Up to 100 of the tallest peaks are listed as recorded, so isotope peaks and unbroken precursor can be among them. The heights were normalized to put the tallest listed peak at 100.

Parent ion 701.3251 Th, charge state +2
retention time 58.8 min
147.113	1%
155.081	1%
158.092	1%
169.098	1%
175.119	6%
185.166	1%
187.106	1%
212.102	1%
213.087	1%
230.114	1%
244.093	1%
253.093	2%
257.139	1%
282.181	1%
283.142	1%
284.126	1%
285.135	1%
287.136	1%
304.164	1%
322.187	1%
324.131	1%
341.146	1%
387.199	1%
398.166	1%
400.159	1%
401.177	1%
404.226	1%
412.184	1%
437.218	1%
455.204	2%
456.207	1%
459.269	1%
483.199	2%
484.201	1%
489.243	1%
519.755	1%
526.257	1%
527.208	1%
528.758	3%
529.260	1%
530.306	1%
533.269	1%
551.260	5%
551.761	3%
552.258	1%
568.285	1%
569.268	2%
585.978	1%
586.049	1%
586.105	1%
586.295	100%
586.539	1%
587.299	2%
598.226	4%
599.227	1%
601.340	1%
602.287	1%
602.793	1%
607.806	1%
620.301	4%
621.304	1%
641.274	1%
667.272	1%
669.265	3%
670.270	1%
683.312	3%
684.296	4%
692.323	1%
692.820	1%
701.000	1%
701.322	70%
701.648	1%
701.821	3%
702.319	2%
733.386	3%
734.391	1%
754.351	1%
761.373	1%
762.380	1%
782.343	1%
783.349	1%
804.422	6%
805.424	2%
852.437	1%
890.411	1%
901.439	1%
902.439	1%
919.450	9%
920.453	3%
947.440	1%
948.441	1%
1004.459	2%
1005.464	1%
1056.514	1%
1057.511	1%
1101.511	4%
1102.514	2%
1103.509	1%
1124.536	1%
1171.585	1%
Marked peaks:
y1 175.119
y3 404.226
y4 533.269
y5 620.301
y6 733.386
y7 804.422
y8 919.450
y9 1056.514
y9^2 528.758
y10^2 602.287
b4 483.199
b5 598.226
b6 669.265
b7 782.343
y1-NH3 158.092
y3-NH3 387.199
y8-H2O 901.439
y9-H2O^2 519.755
a4 455.204
a7 754.351
parent-H2O^2 692.323
parent^2 701.322
internal HDA 324.131
internal FHD 400.159
internal HDAI 437.218
a4 iso1 456.207
b4 iso1 484.201
y9^2 iso1 529.260
b5 iso1 599.227
y10^2 iso1 602.793
y5 iso1 621.304
b6 iso1 670.270
parent-H2O^2 iso1 692.820
parent^2 iso1 701.821
parent^2 iso2 702.319
y6 iso1 734.391
b7 iso1 783.349
y7 iso1 805.424
y8-H2O iso1 902.439
y8 iso1 920.453
y9 iso1 1057.511
Likeliest peptide: N(-nh3)TFHDAISETQR
Confidence in the match: likely, 70%
Close rivals: other (long shot, 30%)

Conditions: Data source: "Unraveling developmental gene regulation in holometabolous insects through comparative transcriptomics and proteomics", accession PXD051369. Organism(s): Bombyx mori. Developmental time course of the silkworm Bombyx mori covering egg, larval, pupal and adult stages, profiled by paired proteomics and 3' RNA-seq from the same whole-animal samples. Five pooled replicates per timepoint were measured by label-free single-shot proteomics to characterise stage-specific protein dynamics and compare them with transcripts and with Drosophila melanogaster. Sample conditions: material: whole animal; time: egg, freshly laid (white); stage: egg. Digestion of the proteins employed trypsin. The fragmentation method was HCD, and the measurements were made on Orbitrap Exploris 480.